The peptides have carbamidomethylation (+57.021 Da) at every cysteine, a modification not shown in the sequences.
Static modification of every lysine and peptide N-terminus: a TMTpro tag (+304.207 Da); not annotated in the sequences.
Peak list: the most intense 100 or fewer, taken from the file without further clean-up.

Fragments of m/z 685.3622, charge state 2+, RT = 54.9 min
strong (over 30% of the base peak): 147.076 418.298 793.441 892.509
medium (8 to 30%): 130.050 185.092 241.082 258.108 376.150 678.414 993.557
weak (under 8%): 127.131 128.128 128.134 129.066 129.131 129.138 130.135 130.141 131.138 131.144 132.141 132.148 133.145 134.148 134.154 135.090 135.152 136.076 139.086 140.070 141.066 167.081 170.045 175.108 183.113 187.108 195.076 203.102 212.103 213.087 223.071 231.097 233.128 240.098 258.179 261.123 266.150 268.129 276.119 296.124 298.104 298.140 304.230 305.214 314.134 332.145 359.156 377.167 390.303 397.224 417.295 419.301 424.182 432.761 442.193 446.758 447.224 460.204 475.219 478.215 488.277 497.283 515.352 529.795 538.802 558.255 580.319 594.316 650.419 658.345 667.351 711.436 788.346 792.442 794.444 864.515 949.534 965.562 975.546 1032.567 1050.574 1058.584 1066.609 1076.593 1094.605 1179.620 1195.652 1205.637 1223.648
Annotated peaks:
mz,ion
147.076,y1
276.119,y2
377.167,y3
478.215,y4
418.298,b1
515.352,b2
678.414,b3
793.441,b4
892.509,b5
993.557,b6
1094.605,b7
1223.648,b8
129.066,y1-H2O
258.108,y2-H2O
359.156,y3-H2O
460.204,y4-H2O
975.546,b6-H2O
1076.593,b7-H2O
1205.637,b8-H2O
390.303,a1
650.419,a3
864.515,a5
965.562,a6
1066.609,a7
1195.652,a8
175.108,internal-TT-CO
185.092,internal-TT-H2O
203.102,internal-TT
213.087,internal-TE-H2O
231.097,internal-TE
233.128,internal-PY-CO
261.123,internal-PY
314.134,internal-TTE-H2O
332.145,internal-TTE
376.150,internal-PYD
475.219,internal-PYDV
136.076,imm. Y
305.214,intact tag
127.131,reporter ion
128.128,reporter ion
128.134,reporter ion
129.131,reporter ion
129.138,reporter ion
130.135,reporter ion
130.141,reporter ion
131.138,reporter ion
131.144,reporter ion
132.141,reporter ion
132.148,reporter ion
133.145,reporter ion
134.148,reporter ion
134.154,reporter ion
135.152,reporter ion
419.301,b1 isotope
794.444,b4 isotope
Possible sequences:
- LPYDVTTEQ (99%)
Modified residues: only the fixed ones | Elemental formula: C55[13C]7H97N11[15N]2O21 | Theoretical neutral mass: 1368.7098 Da | Precursor mass error: +0.1 ppm | Cleavages seen: 8 of 8 | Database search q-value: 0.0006 | Protein: Ras GTPase-activating-like protein IQGAP2 (Iqgap2, Q3UQ44) | Observed mass: 1368.710 Da | Stretches of unproven order: none

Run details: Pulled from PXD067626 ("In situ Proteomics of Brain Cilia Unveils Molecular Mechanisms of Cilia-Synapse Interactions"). The sample was obtained from Mus musculus. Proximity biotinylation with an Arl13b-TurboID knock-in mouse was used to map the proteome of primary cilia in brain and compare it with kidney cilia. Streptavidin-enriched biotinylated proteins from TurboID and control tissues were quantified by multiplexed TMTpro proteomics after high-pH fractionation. Sample details: extract: streptavidin-enriched biotinylated proteins; fraction: fraction 3. The protease here was trypsin. Fragmentation | HCD.